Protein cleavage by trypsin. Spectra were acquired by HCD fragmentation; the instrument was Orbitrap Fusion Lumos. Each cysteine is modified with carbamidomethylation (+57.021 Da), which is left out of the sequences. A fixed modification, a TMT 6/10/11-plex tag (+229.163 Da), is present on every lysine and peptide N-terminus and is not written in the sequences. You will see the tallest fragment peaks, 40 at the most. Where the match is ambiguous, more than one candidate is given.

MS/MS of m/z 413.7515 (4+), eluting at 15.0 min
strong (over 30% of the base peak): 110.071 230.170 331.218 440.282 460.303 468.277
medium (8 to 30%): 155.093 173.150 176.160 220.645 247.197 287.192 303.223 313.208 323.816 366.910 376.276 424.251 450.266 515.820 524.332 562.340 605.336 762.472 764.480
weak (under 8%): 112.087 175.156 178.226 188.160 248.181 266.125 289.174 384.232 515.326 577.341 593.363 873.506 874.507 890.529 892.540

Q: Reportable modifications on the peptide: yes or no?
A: No.

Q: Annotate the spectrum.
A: tag ion 230.170 | immonium H 110.071 | b2 468.277 | b1 331.218 | y4(2+) 460.303 | a2 440.282 | y3 562.340 | y5(2+) 524.332 | y1 376.276 | a1 303.223 | y5-NH3(2+) 515.820 | b2-H2O 450.266 | b3 605.336 | HQ internal 266.125 | y5-H2O(2+) 515.326 | a3 577.341

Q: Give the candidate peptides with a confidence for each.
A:
  THHQKGEK (99%)

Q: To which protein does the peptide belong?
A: Ribosome-binding protein 1 (Rrbp1, Q99PL5), residues 52 to 59.